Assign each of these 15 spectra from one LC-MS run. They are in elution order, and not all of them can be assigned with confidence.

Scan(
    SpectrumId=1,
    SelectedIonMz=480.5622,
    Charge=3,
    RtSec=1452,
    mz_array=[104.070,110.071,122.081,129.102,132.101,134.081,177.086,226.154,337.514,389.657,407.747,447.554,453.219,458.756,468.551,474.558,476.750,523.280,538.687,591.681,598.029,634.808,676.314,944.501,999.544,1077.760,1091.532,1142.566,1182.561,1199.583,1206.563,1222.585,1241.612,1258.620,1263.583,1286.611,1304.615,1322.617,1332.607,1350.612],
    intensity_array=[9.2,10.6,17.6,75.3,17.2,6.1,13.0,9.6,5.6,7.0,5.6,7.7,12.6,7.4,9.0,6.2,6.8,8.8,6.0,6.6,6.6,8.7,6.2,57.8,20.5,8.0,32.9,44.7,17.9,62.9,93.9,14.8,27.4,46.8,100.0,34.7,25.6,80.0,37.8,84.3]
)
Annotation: no ion series assigned
Interpretation: no reliable match
Precursor neutral mass: 1438.665 Da

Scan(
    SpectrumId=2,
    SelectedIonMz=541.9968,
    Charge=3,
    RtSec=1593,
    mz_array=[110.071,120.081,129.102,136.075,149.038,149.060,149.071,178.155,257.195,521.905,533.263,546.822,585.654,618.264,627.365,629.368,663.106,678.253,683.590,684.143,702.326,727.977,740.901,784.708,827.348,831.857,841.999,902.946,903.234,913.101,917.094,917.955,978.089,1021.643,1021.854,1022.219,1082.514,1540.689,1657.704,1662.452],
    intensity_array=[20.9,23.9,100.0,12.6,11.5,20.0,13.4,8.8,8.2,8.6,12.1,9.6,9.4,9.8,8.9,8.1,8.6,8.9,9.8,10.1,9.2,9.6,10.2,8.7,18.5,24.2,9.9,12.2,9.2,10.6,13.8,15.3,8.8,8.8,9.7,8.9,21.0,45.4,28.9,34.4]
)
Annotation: no ion series assigned
Interpretation: unidentified
Precursor neutral mass: 1622.969 Da

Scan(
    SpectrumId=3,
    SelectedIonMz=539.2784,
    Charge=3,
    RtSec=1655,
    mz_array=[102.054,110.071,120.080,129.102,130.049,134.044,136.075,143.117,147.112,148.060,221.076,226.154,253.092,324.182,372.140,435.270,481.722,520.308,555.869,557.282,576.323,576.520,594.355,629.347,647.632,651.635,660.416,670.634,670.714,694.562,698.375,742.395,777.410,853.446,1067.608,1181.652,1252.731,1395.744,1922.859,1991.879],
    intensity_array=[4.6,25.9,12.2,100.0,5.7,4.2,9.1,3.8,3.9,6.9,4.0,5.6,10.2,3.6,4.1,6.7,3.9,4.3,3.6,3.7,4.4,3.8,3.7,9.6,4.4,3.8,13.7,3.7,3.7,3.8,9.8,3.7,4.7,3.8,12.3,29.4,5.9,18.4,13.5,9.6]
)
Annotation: 110.071 imm H | 134.044 y1 | 136.075 imm Y | 221.076 y2 | 324.182 b6++ | 576.323 b5 | 629.347 b6-H2O | 698.375 b13++ | 1067.608 b10 | 1181.652 b11 | 1395.744 b13
Interpretation: RAGYKAAIVHNVDSD
Match confidence: probable
Formula: C69H110N22O23
Precursor mass error: +1.2 ppm
Bonds covered: 6 of 14
Precursor neutral mass: 1614.813 Da

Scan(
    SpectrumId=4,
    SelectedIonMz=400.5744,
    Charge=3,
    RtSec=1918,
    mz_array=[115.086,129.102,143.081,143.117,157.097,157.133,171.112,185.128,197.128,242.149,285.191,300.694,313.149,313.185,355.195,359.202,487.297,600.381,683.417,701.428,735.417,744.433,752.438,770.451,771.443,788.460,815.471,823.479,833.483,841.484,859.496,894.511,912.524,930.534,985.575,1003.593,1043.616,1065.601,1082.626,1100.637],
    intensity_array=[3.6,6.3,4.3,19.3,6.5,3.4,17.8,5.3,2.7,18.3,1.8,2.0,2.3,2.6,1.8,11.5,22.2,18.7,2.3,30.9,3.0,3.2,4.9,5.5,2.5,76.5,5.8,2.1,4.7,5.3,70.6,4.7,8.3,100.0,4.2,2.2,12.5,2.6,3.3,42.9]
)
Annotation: 115.086 internal-AA-CO | 129.102 a2 | 143.081 internal-AA | 143.117 internal-GL-CO | 157.097 b2 | 157.133 internal-LA-CO | 171.112 internal-GL | 185.128 internal-LA | 242.149 internal-GLA | 300.694 y5++ | 313.185 internal-GLAA | 359.202 y3 | 487.297 y4 | 600.381 y5 | 683.417 y6-H2O | 701.428 y6 | 770.451 y7-H2O | 788.460 y7 | 841.484 y8-H2O | 859.496 y8 | 912.524 y9-H2O | 930.534 y9 | 1043.616 y10 | 1082.626 y11-H2O | 1100.637 y11
Interpretation: VGLAASTLKSRP
Match confidence: secure
Formula: C52H94N16O16
Precursor mass error: -1.7 ppm
Bonds covered: 9 of 11
Precursor neutral mass: 1198.701 Da

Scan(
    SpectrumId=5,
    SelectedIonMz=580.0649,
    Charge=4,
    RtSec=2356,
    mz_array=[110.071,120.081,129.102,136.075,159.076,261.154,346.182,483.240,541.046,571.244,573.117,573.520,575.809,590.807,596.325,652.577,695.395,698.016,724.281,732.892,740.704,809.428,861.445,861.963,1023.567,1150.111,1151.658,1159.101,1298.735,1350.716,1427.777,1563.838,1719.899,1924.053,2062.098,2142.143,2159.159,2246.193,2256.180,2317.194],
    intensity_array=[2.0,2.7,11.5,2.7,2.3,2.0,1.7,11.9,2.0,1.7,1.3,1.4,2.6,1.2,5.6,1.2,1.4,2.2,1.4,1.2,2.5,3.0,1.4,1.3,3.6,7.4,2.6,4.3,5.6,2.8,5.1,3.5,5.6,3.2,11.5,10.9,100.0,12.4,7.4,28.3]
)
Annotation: 110.071 imm H | 120.081 imm F | 159.076 b2 | 346.182 y3 | 483.240 y4 | 575.809 precursor-NH3++++ | 596.325 y5 | 695.395 y6 | 809.428 y7 | 1023.567 y9 | 1151.658 y10 | 1298.735 y11 | 1427.777 y12 | 2062.098 y17 | 2142.143 y18-NH3 | 2159.159 y18 | 2246.193 y19
Interpretation: ASPHRMPLEFKTLNVLHNRG
Match confidence: secure
Formula: C102H165N33O27S
Precursor mass error: +1.4 ppm
Bonds covered: 12 of 19
Precursor neutral mass: 2316.230 Da

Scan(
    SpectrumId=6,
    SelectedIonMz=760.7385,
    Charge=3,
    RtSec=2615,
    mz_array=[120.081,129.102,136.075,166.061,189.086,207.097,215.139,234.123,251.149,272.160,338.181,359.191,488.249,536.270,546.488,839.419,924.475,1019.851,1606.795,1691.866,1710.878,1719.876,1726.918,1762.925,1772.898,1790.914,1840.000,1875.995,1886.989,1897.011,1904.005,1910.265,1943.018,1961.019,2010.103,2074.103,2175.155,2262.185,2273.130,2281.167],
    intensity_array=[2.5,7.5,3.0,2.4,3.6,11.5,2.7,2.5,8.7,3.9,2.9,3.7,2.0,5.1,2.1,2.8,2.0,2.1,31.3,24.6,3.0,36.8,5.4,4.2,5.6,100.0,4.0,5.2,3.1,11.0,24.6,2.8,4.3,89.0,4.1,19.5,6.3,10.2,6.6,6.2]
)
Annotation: 189.086 y2-H2O | 207.097 y2 | 215.139 internal-LT | 251.149 b2 | 272.160 internal-LGT | 338.181 b3 | 359.191 y4-H2O | 1606.795 b14 | 1719.876 b15 | 1726.918 b16-CH4SO | 1762.925 a16 | 1772.898 b16-H2O | 1790.914 b16 | 1840.000 b17-CH4SO | 1875.995 a17 | 1897.011 b18-CH4SO | 1904.005 b17 | 1943.018 y18 | 1961.019 b18 | 2010.103 b19-CH4SO | 2074.103 b19 | 2175.155 b20
Interpretation: IHSKPPREQLGTM(ox)DIAIGLTS
Match confidence: probable
Formula: C98H166N28O32S
Precursor mass error: -0.3 ppm
Bonds covered: 9 of 20
Precursor neutral mass: 2279.194 Da

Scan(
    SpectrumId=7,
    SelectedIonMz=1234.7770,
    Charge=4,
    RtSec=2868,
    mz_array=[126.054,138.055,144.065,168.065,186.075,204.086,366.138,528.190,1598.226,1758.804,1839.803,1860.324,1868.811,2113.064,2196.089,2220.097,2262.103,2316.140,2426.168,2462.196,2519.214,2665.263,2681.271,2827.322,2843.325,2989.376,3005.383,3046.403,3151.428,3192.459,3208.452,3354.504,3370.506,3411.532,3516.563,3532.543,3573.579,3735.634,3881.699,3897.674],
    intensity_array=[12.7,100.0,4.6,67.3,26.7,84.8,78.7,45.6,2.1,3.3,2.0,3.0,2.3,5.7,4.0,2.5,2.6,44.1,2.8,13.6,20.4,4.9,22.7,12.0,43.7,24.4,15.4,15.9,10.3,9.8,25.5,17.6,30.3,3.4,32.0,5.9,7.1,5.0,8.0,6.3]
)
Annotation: no ion series assigned
Interpretation: unknown
Precursor neutral mass: 4935.079 Da

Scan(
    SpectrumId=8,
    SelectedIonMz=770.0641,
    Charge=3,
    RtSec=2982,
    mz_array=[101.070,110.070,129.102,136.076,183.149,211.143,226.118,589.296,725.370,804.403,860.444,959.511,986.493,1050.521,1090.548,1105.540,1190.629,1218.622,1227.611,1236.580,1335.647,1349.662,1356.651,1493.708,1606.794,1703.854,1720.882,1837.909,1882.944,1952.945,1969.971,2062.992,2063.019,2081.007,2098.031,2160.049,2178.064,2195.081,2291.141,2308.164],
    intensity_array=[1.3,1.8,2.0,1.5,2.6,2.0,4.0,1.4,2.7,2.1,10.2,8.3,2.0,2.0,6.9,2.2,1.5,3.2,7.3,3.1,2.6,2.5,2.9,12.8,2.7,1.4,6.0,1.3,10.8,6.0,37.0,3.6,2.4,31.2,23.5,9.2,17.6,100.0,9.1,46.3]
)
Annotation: 101.070 imm Q | 110.070 imm H | 136.076 imm Y | 183.149 a2 | 211.143 b2 | 226.118 internal-PQ | 589.296 b5 | 860.444 y7 | 959.511 y8 | 1090.548 y9 | 1190.629 a10 | 1218.622 b10 | 1227.611 y10 | 1349.662 b11 | 1356.651 y11 | 1493.708 y12 | 1606.794 y13 | 1882.944 y15 | 1952.945 y16-NH3 | 1969.971 y16 | 2081.007 y17-NH3 | 2098.031 y17 | 2178.064 y18-NH3 | 2195.081 y18 | 2308.164 precursor
Interpretation: LPQSYLIHEHMVITDRIEN
Match confidence: secure
Formula: C102H162N28O31S
Precursor mass error: +1.0 ppm
Bonds covered: 12 of 18
Precursor neutral mass: 2307.170 Da

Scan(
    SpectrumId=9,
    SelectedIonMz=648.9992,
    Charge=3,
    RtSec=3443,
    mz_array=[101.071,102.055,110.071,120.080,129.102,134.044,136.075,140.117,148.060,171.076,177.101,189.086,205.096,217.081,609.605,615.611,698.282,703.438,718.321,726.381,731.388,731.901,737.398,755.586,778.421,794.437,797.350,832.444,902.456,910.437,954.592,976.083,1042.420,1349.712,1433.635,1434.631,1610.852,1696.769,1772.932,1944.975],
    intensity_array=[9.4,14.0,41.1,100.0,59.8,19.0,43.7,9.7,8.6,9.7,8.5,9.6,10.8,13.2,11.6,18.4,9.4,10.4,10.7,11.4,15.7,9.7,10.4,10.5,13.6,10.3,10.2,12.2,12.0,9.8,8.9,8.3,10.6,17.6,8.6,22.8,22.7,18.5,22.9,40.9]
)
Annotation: 101.071 imm Q | 102.055 imm E | 110.071 imm H | 120.080 imm F | 136.075 imm Y | 698.282 y7 | 797.350 y8 | 910.437 y9 | 1944.975 precursor
Interpretation: TPGLYEFKVIVDGQNAHG
Match confidence: uncertain
Precursor neutral mass: 1943.976 Da

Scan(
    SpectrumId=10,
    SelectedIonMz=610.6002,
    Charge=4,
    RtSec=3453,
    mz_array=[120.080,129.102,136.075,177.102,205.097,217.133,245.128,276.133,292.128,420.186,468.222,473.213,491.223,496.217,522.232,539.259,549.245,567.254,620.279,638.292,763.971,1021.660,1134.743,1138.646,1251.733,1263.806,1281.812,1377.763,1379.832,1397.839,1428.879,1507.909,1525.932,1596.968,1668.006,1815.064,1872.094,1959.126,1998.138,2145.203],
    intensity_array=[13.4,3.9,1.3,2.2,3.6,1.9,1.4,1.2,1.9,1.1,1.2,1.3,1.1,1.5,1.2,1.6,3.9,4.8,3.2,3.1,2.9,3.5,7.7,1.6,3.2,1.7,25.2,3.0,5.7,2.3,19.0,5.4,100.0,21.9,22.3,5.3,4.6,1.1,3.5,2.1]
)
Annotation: no ion series assigned
Interpretation: no reliable match
Precursor neutral mass: 2438.372 Da

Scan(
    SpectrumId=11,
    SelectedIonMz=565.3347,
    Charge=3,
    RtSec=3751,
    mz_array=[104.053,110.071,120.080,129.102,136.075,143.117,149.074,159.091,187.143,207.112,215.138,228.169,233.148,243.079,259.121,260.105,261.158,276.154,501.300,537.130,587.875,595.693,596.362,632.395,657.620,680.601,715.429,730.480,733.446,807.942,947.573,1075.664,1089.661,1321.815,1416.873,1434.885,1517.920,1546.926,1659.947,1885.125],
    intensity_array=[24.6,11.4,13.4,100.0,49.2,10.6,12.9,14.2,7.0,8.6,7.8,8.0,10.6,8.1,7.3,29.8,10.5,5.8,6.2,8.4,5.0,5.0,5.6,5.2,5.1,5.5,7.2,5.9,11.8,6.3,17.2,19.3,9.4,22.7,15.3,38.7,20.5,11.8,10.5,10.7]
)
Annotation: 104.053 imm M | 120.080 imm F | 215.138 y2-H2O | 233.148 y2 | 243.079 b2-NH3 | 260.105 b2 | 587.875 y11++ | 632.395 y6 | 715.429 y7-H2O | 733.446 y7 | 947.573 y9 | 1075.664 y10 | 1321.815 y12 | 1416.873 y13-H2O | 1434.885 y13
Interpretation: MQIFVKTLTGKTITL
Match confidence: secure
Formula: C78H136N18O21S
Precursor mass error: -1.5 ppm
Bonds covered: 8 of 14
Precursor neutral mass: 1692.982 Da

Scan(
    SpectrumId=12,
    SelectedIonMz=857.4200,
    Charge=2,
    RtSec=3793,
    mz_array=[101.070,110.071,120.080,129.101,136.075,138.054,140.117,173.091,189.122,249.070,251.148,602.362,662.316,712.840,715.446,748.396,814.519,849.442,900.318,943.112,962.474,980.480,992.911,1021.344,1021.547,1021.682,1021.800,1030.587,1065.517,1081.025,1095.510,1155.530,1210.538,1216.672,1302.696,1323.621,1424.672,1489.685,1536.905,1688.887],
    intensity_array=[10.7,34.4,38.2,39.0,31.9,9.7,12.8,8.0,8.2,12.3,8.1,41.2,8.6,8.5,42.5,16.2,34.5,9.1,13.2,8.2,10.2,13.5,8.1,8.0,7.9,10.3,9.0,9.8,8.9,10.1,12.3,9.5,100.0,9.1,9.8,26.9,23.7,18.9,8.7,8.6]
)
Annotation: 101.070 imm Q | 120.080 imm F | 136.075 imm Y | 249.070 y2 | 602.362 b5 | 715.446 b6 | 814.519 b7 | 900.318 y8 | 1030.587 b9 | 1302.696 b12
Interpretation: KNFLVIVTDGQSYDD
Match confidence: probable
Formula: C76H116N18O27
Precursor mass error: -0.2 ppm
Bonds covered: 6 of 14
Precursor neutral mass: 1712.825 Da
Probably co-isolated: VSERYLTMDDLTTAV, charge 2, m/z 857.42; its peaks: 189.122 y2 | 748.396 b6 | 849.442 b7 | 980.480 b8 | 1095.510 b9 | 1210.538 b10 | 1323.621 b11 | 1424.672 b12

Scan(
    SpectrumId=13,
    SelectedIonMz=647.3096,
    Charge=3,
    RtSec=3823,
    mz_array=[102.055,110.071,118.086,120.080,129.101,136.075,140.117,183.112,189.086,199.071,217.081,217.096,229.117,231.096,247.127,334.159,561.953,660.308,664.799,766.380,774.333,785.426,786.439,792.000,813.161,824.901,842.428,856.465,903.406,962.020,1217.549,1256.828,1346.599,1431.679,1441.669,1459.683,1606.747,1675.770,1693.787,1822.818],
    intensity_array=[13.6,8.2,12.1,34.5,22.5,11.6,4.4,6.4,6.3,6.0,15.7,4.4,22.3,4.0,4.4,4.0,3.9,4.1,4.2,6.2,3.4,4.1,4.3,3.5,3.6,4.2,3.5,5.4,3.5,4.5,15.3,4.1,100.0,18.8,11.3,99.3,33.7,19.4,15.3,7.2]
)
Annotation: no ion series assigned
Interpretation: unassigned
Precursor neutral mass: 1938.907 Da

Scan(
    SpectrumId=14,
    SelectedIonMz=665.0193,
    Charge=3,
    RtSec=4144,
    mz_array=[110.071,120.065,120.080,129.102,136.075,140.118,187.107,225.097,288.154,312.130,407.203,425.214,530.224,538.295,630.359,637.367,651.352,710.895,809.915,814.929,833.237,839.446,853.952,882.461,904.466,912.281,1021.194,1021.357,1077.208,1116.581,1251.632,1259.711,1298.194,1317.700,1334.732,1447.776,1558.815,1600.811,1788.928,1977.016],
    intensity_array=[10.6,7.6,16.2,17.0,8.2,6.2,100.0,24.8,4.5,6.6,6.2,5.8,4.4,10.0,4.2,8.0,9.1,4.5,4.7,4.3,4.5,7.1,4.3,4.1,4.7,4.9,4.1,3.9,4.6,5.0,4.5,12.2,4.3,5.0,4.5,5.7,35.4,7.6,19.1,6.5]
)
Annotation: 110.071 imm H | 120.080 imm F | 187.107 y2 | 225.097 b2 | 288.154 y3 | 312.130 b3 | 407.203 b4-H2O | 425.214 b4 | 538.295 b5 | 630.359 b12++ | 637.367 b6 | 1259.711 b12 | 1558.815 b15 | 1788.928 b17-H2O
Interpretation: SHSLLVTLASHLPSDFTPA
Match confidence: secure
Formula: C90H141N23O28
Precursor mass error: +2.2 ppm
Bonds covered: 9 of 18
Precursor neutral mass: 1992.036 Da

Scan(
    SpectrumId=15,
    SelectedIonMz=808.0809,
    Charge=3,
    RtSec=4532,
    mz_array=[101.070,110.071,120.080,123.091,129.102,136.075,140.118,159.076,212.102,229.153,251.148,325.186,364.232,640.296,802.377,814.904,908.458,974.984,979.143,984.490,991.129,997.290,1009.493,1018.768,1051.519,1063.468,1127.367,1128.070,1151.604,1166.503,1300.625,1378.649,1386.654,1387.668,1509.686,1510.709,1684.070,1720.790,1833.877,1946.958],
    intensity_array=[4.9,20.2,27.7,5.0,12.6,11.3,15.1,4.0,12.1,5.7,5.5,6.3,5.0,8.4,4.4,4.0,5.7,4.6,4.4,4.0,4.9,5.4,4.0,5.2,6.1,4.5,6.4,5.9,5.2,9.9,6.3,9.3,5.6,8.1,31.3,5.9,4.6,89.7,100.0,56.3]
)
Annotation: 101.070 imm Q | 136.075 imm Y | 159.076 y2-H2O | 212.102 internal-PN | 325.186 internal-PNI | 640.296 b11++ | 1166.503 b10 | 1378.649 b12 | 1509.686 b13 | 1720.790 b15 | 1833.877 b16 | 1946.958 b17
Interpretation: DKSRGQESDYIVMPNILVLSAS
Match confidence: probable
Formula: C104H172N28O36S
Precursor mass error: -0.0 ppm
Bonds covered: 7 of 21
Precursor neutral mass: 2421.221 Da

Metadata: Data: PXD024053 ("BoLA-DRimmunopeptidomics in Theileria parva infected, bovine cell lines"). Sample origin: Bos taurus. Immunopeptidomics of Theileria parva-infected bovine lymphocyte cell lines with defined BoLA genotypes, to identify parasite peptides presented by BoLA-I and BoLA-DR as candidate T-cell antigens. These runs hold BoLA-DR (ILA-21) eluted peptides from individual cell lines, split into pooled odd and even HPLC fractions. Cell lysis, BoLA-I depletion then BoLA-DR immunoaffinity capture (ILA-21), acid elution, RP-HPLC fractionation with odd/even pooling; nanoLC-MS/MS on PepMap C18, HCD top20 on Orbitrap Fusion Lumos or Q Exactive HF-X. Undigested sample; no protease applied.